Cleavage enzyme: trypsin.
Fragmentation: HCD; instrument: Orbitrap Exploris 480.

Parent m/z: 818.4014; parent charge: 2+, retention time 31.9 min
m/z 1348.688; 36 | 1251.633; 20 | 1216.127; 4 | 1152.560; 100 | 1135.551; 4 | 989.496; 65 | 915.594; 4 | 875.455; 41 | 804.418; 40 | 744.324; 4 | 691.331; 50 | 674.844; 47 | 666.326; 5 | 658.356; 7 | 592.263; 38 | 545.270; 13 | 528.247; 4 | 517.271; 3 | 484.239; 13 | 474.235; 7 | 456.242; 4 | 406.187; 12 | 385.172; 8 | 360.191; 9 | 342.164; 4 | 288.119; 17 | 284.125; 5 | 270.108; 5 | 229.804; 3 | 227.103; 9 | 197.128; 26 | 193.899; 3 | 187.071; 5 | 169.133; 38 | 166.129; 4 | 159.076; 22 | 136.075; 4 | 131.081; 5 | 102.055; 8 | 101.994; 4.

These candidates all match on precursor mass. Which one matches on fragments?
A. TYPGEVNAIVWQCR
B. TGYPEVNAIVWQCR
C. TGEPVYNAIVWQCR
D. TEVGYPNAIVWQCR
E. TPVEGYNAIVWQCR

C, that is, TGEPVYNAIVWQCR. Matched b and y ion counts: 6 for A, 7 for B, 14 for C, 6 for D and 8 for E.

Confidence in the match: 99%
Assigned peaks: 406.187 [y(3)+], 592.263 [y(4)+], 691.331 [y(5)+], 804.418 [y(6)+], 875.455 [y(7)+], 989.496 [y(8)+], 1152.560 [y(9)+], 1251.633 [y(10)+], 1348.688 [y(11)+], 674.844 [y(11)++], 159.076 [b(2)+], 288.119 [b(3)+], 385.172 [b(4)+], 484.239 [b(5)+], 666.326 [y(11)-NH3++], 270.108 [b(3)-H2O+], 744.324 [b(7)-NH3+], 131.081 [a(2)+], 456.242 [a(5)+], 169.133 [internal PV-CO], 187.071 [internal GE], 197.128 [internal PV], 227.103 [internal EP], 284.125 [internal GEP], 360.191 [internal PVY], 474.235 [internal PVYN], 545.270 [internal PVYNA], 658.356 [internal PVYNAI], 102.055 [Imm-E], 136.075 [Imm-Y]